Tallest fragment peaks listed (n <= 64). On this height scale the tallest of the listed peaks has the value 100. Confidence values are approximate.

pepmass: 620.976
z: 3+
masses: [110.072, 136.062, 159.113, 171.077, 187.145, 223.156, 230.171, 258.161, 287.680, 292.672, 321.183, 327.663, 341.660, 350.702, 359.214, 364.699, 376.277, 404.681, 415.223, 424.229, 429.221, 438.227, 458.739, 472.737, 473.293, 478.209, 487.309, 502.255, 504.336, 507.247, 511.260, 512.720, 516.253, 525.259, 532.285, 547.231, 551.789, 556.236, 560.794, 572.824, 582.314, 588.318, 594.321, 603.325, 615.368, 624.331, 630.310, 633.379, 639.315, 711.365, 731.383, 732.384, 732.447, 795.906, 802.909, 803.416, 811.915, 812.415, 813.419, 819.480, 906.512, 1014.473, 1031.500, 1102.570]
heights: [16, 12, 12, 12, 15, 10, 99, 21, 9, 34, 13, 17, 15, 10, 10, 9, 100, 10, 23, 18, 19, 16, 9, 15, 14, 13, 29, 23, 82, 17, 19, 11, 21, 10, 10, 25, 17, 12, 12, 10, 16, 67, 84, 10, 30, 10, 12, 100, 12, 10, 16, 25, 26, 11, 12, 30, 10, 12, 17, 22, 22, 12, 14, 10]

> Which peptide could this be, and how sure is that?
(tmt)-ERS(ph)GSESSVEQK(tmt)
Probability correct: 99%
Other candidates: n/a

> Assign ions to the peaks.
y1: 376.28
y2: 504.34
y3: 633.38
y4: 732.45
y5: 819.48
y6: 906.51
b1: 359.21
b2^2: 258.16
b3^2: 341.66
b6^2: 478.21
y3-H2O: 615.37
b3-H3PO4^2: 292.67
b4-H3PO4^2: 321.18
b5-H3PO4^2: 364.70
b5-H2O^2: 404.68
b6-H3PO4^2: 429.22
b7-H3PO4^2: 472.74
b7-H2O^2: 512.72
b8-H3PO4: 1031.50
b8-H3PO4^2: 516.25
b8-H2O^2: 556.24
b10-H3PO4^2: 630.31
precursor-H3PO4^3: 588.32
intact tag: 230.17

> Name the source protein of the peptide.
Serine/arginine repetitive matrix protein 2 (Srrm2, Q8BTI8), residues 1471 to 1482.

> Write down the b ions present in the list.
b1, b2, b3 and b6.

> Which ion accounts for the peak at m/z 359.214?
What appears at m/z 359.214 is b1, namely the first residue (E), charge 1+.

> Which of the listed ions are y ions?
y1, y2, y3, y4, y5 and y6.